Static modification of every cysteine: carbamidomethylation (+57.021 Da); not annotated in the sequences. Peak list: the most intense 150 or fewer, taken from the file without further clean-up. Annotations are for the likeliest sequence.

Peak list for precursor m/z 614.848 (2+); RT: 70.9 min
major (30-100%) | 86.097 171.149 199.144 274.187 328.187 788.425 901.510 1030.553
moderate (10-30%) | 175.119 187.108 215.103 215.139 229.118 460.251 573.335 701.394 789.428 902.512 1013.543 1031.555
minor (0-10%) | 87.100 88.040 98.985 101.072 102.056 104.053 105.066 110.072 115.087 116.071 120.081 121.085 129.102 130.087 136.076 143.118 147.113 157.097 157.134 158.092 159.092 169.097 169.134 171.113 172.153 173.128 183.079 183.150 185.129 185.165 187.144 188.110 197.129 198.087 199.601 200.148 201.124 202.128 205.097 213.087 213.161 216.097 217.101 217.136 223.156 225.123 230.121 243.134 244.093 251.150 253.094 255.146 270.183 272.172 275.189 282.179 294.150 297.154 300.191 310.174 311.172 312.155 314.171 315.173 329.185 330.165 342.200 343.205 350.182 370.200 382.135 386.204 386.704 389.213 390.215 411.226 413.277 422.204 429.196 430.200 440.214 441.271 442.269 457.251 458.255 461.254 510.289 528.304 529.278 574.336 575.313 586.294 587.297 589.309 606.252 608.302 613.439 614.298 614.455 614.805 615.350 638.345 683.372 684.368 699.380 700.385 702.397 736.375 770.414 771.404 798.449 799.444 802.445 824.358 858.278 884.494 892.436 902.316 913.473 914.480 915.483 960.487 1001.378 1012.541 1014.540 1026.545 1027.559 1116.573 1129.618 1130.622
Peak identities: a_2 171.149; y_9 1030.553; b_2 199.144; y_7 788.425; y_2 274.187; y_8 901.510; b_3 328.187; imm. L/I 86.097; y_9 M+1 1031.555; y_6 701.394; y_4 460.251; y_7 M+1 789.428; y_1 175.119; y_5 573.335; internal DV-CO 187.108; internal VE 229.118; internal DV 215.103; internal EL-CO 215.139; y_8 M+1 902.512; y_9-H2O M+1 1013.543; y_3 389.213; internal LS 201.124; y_9-H2O 1012.541; internal EL 243.134; a_2 M+1 172.153; internal LA-CO 157.134; internal SQ 216.097; y_2 M+1 275.189; y_6-H2O++ 342.200; internal ELS-H2O 312.155; y_6 M+1 702.397; y_10 1129.618; b_2 M+1 200.148; y_5 M+1 574.336; y_6-NH3 684.368; internal DV-CO M+1 188.110; imm. Q 101.072; b_4 441.271; y_7-NH3 771.404; y_4 M+1 461.254; y_7-H2O 770.414; imm. E 102.056; y_10 M+1 1130.622; internal SQ-H2O 198.087; y_9-H2O M+2 1014.540; internal EL-H2O 225.123; a_3 300.191; internal LS-CO 173.128; y_1-NH3 158.092; b_5 528.304; internal LA 185.129; a_4 413.277; imm. L/I M+1 87.100; b_6-H2O 638.345; b_3-H2O 310.174; internal LSQL 442.269; internal ELS 330.165; y_7-NH3++ 386.204; b_5-H2O 510.289; imm. D 88.040; y_3 M+1 390.215; internal SQ M+1 217.101; internal LS M+1 202.128; internal VE M+1 230.121
Candidate sequences:
#1 VVELSQLADVR (confidence 0.99)
PTMs: none
Molecular formula: C53H93N15O18
Backbone bonds with an ion: 10 of 10
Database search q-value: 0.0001
Precursor neutral mass: 1227.681 Da
Stretches of unproven order: none

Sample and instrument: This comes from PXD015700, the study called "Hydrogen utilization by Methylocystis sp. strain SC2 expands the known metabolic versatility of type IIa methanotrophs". Sample species: Methylocystis hydrogenophila. Sample conditions: strain: SC2; material: cells. Peptides were generated by digestion with trypsin. Instrument: Q Exactive.